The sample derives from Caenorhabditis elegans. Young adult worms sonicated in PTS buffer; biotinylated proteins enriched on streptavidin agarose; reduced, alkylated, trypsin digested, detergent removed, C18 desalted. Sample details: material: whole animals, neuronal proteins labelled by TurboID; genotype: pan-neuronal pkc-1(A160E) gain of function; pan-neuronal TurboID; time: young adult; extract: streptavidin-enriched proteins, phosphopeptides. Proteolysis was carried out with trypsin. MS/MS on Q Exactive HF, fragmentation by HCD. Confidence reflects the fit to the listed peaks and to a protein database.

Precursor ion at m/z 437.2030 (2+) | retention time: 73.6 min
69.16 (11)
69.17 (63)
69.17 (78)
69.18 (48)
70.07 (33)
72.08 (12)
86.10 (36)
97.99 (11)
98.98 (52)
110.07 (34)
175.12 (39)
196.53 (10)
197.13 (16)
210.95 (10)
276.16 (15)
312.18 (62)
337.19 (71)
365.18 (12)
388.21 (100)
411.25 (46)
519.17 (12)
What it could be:
  (-17.03)-QLS(+79.97)AVHR [99%]
Modified residues: cyclisation to pyroglutamate on the N-terminus and phosphorylation on S3
Molecular formula: C34H57N12O13P
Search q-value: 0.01
Protein match: Large ribosomal subunit protein eL15 (rpl-15, P91374)
Protein's organism: Caenorhabditis elegans
Stretches of unproven order: Q1-A4
What each peak is:
imm(V) 72.08
imm(L/I) 86.10
imm(H) 110.07
y1 175.12
a2 197.13
y5-H3PO4++ 276.16
y2 312.18
b4-H3PO4 365.18
parent-H3PO4++ 388.21
y3 411.25